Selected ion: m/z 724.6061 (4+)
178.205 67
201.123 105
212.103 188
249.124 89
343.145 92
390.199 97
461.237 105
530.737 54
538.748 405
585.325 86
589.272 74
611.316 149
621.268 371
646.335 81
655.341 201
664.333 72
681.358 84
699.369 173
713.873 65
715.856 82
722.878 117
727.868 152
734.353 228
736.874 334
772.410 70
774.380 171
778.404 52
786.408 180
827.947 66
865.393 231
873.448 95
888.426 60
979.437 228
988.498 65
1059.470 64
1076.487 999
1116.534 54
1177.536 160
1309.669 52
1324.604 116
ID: EVKVENPKADAGAYVFTPNMIC(cam)AGGEK, very high, 99%
Share of listed intensity explained: 83% | Backbone bonds with an ion: 13 of 26 | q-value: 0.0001 | Precursor neutral mass: 2894.395 Da | Stretches of unproven order: E1-E5, P7-A13, G24-K27
Peak assignments: 390.199 = y4; 461.237 = y5; 621.268 = y6; 734.353 = y7; 865.393 = y8; 979.437 = y9; 1076.487 = y10; 538.748 = y10++; 1177.536 = y11; 589.272 = y11++; 1324.604 = y12; 585.325 = b5; 699.369 = b6; 1309.669 = b13; 655.341 = b13++; 736.874 = b14++; 786.408 = b15++; 1059.470 = y10-NH3; 681.358 = b6-H2O; 778.404 = b7-H2O; 611.316 = b12-NH3++; 646.335 = b13-H2O++; 727.868 = b14-H2O++; 201.123 = a2; 212.103 = int. NP; 249.124 = int. FT; 343.145 = int. PNM

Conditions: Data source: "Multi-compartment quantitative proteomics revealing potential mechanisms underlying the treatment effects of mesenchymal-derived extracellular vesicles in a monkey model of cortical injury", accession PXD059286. The origin of the sample is Macaca mulatta. Sample details: material: depleted plasma; health: cortical injury of primary motor cortex; time: 14 days after injury (before second infusion). Digestion protease: trypsin. Fragmentation was carried out by HCD, with Orbitrap Fusion Lumos as the instrument.